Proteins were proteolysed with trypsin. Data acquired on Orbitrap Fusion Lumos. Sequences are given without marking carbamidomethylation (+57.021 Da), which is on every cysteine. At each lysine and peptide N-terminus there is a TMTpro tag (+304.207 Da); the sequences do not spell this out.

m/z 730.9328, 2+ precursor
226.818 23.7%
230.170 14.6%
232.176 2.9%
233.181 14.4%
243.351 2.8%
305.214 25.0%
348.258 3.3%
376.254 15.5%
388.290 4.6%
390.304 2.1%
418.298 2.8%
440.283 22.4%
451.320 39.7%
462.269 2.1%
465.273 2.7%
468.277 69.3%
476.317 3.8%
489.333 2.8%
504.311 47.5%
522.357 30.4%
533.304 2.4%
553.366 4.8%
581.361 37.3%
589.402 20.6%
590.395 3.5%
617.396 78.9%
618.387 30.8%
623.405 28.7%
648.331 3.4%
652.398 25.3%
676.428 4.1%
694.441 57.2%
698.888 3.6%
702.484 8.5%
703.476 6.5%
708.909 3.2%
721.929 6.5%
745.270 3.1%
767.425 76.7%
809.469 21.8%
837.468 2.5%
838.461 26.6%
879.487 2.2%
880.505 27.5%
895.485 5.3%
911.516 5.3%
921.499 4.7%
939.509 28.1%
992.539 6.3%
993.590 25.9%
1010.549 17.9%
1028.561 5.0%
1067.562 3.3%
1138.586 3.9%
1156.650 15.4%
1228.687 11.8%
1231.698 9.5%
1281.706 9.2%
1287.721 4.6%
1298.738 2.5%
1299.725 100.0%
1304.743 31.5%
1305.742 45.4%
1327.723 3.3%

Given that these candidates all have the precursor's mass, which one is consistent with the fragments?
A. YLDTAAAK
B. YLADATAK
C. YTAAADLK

Option B, YLADATAK. In terms of matched b and y ions, the counts are 8 for A, 14 for B and 4 for C.

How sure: confident
Assignments:
  305.214 tag ion
  440.283 a1
  451.320 y1
  468.277 b1
  522.357 y2
  553.366 a2
  581.361 b2
  623.405 y3
  652.398 b3
  676.428 y4-H2O
  694.441 y4
  721.929 parent-H2O²⁺
  767.425 b4
  809.469 y5
  838.461 b5
  880.505 y6
  911.516 a6
  921.499 b6-H2O
  939.509 b6
  992.539 b7-H2O
  993.590 y7
  1010.549 b7